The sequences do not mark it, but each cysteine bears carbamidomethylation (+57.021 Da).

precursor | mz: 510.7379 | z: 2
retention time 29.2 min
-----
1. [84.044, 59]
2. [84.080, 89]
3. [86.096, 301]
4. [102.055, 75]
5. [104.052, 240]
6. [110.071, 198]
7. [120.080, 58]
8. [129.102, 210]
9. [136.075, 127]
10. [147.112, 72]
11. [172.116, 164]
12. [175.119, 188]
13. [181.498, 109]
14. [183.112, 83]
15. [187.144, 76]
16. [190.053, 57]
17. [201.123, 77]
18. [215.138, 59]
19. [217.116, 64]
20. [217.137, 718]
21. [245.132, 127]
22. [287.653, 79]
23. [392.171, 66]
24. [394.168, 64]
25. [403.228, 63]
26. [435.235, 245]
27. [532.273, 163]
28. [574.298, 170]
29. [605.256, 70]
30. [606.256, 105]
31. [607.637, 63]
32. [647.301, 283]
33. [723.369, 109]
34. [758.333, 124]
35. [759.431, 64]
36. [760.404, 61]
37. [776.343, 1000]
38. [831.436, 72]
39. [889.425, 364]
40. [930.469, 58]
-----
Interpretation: MLEDEVER
Chance of being right: 0.99
Mods: none
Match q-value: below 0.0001
Protein's organism: Toxoplasma gondii
Neutral mass: 1019.461 Da
Annotated peaks: y1+ at 175.119 | y3+ at 403.228 | y4+ at 532.273 | y5+ at 647.301 | y6+ at 776.343 | y7+ at 889.425 | b2+ at 245.132 | y6-H2O+ at 758.333 | a2+ at 217.137 | E-H2O immonium at 84.044 | L/I immonium at 86.096 | E immonium at 102.055 | M immonium at 104.052

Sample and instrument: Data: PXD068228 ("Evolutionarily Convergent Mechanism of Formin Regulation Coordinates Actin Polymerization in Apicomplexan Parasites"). Material from Toxoplasma gondii ME49 was analysed. Conditions of this sample: strain: ME49; extract: in-gel tryptic digest. The digest was prepared with trypsin. Spectrometer: Orbitrap Eclipse.